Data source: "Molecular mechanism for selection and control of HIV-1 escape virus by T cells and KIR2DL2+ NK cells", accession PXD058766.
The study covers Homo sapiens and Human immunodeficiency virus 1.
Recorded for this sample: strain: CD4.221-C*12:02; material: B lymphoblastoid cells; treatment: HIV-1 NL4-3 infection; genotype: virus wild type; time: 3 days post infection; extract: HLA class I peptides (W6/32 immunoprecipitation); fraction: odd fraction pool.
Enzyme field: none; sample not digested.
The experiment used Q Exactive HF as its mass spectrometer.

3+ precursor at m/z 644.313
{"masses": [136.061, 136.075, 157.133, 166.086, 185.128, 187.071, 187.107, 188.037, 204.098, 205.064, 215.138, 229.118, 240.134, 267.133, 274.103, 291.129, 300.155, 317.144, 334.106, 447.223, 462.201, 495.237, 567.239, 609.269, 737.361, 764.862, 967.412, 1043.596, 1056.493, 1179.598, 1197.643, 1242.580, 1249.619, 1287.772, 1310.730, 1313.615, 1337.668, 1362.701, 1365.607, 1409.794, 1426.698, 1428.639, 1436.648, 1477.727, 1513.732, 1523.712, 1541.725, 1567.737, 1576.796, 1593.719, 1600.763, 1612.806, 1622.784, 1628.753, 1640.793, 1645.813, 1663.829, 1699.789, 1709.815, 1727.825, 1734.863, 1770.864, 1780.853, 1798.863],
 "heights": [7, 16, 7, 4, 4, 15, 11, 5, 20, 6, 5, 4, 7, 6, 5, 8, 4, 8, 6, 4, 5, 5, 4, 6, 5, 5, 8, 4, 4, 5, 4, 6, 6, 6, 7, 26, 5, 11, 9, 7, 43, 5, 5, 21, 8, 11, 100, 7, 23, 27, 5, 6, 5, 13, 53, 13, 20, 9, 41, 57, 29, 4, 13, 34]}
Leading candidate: GM(ox)EKFKDKDFALDVSAN
Estimated probability: 99%
Mods: oxidation on M2
Chemical formula: C84H131N21O29S
Calculated monoisotopic mass: 1929.9142 Da
Explained intensity: 75%
Protein match: Discoidin domain-containing receptor 2 (DDR2, Q16832)
Position in protein: 584-600
Protein's organism: Homo sapiens
Precursor neutral mass: 1929.917 Da
Order not fixed by the main ion series: G1-M2, D7-F10
Ion assignments: b(13) = 1541.725 | b(15) = 1727.825 | b(14) = 1640.793 | b(12) = 1426.698 | b(15)-H2O = 1709.815 | b(16) = 1798.863 | b(16)-CH4SO = 1734.863 | b(11) = 1313.615 | b(14)-CH4SO = 1576.796 | b(13)-CH4SO = 1477.727 | y(2) = 204.098 | b(15)-CH4SO = 1663.829 | y(2)-NH3 = 187.071 | b(16)-H2O = 1780.853 | b(13)-H2O = 1523.712 | b(12)-CH4SO = 1362.701 | internal-VS = 187.107 | a(13) = 1513.732 | y(3) = 291.129 | internal-AL-CO = 157.133 | b(10) = 1242.580 | b(11)-CH4SO = 1249.619 | a(14) = 1612.806 | b(2) = 205.064 | b(3) = 334.106 | b(5) = 609.269 | y(3)-NH3 = 274.103 | b(6) = 737.361 | b(14)-H2O = 1622.784 | b(4) = 462.201 | internal-ALD = 300.155 | internal-LD = 229.118 | internal-AL = 185.128 | internal-DFAL = 447.223 | a(16) = 1770.864